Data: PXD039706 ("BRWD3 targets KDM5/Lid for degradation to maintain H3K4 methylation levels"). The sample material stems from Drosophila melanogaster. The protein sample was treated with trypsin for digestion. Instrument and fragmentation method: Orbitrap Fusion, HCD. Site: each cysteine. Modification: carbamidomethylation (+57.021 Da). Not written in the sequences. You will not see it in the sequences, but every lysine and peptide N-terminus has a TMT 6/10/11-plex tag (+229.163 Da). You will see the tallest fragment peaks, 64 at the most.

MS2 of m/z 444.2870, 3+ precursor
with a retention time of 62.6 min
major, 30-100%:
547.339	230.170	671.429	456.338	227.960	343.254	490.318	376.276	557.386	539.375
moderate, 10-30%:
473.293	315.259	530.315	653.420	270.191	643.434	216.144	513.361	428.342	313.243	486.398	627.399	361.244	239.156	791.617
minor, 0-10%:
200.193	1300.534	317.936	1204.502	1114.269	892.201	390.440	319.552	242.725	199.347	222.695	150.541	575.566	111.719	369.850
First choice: LITNLGNK, very high
Modifications: only the fixed ones; Formula: C54[13C]8H109N13[15N]2O16; Error: +0.4 ppm; Intensity explained: 68%; Backbone bonds with an ion: 7 of 7; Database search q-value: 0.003; Protein match: Proteasome subunit alpha type-1 (Prosalpha6, P12881); Organism: Drosophila melanogaster; Observed mass: 1329.839 Da; Residues the ladder does not order: none
Annotated peaks: 230.170 cleaved tag | 315.259 a1 | 343.254 b1 | 376.276 y1 | 428.342 a2 | 456.338 b2 | 473.293 y2-NH3 | 490.318 y2 | 530.315 y3-NH3 | 539.375 b3-H2O | 547.339 y3 | 557.386 b3 | 643.434 a4 | 653.420 b4-H2O | 671.429 b4